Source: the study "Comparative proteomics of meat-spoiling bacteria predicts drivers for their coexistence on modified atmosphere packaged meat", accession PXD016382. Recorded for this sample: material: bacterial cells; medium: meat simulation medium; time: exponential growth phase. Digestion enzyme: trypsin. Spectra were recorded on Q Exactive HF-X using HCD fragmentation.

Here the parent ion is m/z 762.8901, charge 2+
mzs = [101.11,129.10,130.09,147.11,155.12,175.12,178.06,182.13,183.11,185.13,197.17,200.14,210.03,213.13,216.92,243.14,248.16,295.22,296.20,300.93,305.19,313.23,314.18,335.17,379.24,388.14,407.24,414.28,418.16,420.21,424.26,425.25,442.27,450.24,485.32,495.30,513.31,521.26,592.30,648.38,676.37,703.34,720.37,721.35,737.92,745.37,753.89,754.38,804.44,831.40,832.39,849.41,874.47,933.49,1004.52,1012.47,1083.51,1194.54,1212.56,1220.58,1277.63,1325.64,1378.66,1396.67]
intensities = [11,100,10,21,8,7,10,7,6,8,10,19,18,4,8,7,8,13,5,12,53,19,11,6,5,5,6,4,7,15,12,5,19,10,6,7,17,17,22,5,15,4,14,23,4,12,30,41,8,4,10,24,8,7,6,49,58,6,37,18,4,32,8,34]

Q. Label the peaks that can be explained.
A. 147.11 (y1), 248.16 (y2), 305.19 (y3), 420.21 (y4), 521.26 (y5), 592.30 (y6), 721.35 (y7), 849.41 (y8), 1012.47 (y9), 1083.51 (y10), 1212.56 (y11), 1325.64 (y12), 1396.67 (y13), 200.14 (b2), 313.23 (b3), 442.27 (b4), 513.31 (b5), 676.37 (b6), 804.44 (b7), 933.49 (b8), 1004.52 (b9), 1220.58 (b11), 1277.63 (b12), 1378.66 (b13), 129.10 (y1-H2O), 130.09 (y1-NH3), 703.34 (y7-H2O), 831.40 (y8-H2O), 832.39 (y8-NH3), 1194.54 (y11-H2O), 182.13 (b2-H2O), 183.11 (b2-NH3), 295.22 (b3-H2O), 296.20 (b3-NH3), 424.26 (b4-H2O), 425.25 (b4-NH3), 495.30 (b5-H2O), 101.11 (a1), 414.28 (a4), 485.32 (a5), 753.89 (parent-H2O²⁺), 754.38 (parent-NH3²⁺), 185.13 (AL internal), 243.14 (LE internal), 314.18 (ALE internal)

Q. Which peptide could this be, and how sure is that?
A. KALEAYQEATDGTK, secure

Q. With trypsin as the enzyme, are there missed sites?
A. 1 in total, after K1.